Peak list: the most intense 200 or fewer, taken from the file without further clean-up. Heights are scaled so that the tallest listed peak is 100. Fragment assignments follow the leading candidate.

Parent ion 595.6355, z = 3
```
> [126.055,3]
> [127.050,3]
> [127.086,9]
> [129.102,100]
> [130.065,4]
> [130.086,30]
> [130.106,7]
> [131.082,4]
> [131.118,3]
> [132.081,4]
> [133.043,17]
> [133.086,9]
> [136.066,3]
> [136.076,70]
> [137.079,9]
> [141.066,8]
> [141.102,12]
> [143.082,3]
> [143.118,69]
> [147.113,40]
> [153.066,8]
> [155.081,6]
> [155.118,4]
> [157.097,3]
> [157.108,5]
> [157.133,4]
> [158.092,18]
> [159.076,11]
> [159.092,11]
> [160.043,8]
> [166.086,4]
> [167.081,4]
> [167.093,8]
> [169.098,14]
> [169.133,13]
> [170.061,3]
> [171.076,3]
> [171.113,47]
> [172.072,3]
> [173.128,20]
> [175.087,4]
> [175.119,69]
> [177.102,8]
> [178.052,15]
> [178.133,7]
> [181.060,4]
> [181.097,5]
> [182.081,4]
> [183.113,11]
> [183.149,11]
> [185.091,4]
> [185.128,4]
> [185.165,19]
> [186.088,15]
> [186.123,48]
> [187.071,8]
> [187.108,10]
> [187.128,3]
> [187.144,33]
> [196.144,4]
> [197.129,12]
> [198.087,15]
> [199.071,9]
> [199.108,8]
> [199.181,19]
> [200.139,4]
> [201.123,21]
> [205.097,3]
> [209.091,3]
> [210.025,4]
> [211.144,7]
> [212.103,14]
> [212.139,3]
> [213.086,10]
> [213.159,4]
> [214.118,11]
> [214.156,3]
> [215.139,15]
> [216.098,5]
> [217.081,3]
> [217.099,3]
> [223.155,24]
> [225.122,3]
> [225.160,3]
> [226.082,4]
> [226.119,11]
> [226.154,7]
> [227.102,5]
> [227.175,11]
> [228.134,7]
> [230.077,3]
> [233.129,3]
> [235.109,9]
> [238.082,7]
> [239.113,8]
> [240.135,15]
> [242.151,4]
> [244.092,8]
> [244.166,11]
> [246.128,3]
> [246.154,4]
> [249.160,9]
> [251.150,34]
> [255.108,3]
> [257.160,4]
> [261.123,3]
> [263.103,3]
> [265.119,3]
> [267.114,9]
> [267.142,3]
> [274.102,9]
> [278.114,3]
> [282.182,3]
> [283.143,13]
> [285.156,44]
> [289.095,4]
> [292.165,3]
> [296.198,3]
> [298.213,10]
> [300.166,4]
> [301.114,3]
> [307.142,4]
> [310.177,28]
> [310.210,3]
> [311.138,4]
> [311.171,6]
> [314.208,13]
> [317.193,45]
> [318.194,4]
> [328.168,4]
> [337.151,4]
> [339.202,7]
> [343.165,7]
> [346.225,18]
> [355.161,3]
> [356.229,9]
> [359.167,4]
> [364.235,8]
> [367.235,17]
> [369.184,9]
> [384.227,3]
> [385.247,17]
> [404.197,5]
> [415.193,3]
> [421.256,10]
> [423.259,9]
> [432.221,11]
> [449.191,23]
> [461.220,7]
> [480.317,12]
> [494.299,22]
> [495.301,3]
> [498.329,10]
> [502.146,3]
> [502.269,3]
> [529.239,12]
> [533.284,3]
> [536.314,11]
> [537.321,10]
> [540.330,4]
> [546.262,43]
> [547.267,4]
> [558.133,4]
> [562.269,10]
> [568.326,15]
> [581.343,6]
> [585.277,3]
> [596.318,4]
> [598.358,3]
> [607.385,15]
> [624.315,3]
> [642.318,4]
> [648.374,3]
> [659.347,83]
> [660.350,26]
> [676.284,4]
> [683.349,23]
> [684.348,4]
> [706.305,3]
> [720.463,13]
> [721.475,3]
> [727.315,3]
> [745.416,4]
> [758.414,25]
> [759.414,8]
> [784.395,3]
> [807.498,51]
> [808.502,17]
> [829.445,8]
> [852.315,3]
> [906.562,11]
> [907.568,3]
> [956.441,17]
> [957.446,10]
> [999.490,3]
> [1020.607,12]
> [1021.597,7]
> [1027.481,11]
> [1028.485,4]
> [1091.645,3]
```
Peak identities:
y1 +R: 175.119
y2 +A: 246.154
y3 +A: 317.193
y4 +D: 432.221
y5 +N: 546.262
y6 +L: 659.347
y7 +V: 758.414
y8 +A: 829.445
b2 +HI: 251.150
b3 +L: 364.235
b4 +G: 421.256
b5 +F: 568.326
b6 +D: 683.349
b7 +T: 784.395
b9 +GD: 956.441
b10 +A: 1027.481
y1-H2O: 157.108
y1-NH3: 158.092
y3-NH3: 300.166
y4-NH3: 415.193
y5-NH3: 529.239
y5-NH3^2: 265.119
y6-NH3: 642.318
b3-H2O: 346.225
a2: 223.155
a5: 540.330
a10: 999.490
int(GDA): 244.092
int(DTG): 274.102
int(NDA): 301.114
y3 13C: 318.194
y5 13C: 547.267
y6 13C: 660.350
b6 13C: 684.348
y7 13C: 759.414
b9 13C: 957.446
b10 13C: 1028.485
Shortlist:
1. HILGFDTGDAVLNDAAR | almost certain, 99%
Chemical formula: C77H121N23O26 | Calculated monoisotopic mass: 1783.8853 Da | Matched intensity: 26% | Bonds covered: 14 of 16 | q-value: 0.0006 | Source protein: RNA transcription, translation and transport factor protein (rtraf, Q63ZS0) | Species: Xenopus laevis | Measured neutral mass: 1783.885 Da

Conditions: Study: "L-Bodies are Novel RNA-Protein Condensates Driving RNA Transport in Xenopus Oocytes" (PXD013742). Sampled organism(s): Xenopus laevis. Experimental condition: material: oocyte lysate, cross-linked, size-exclusion void-volume fractions; time: stage II oocyte. Protease for the digest: trypsin. For these measurements the instrument was Q Exactive.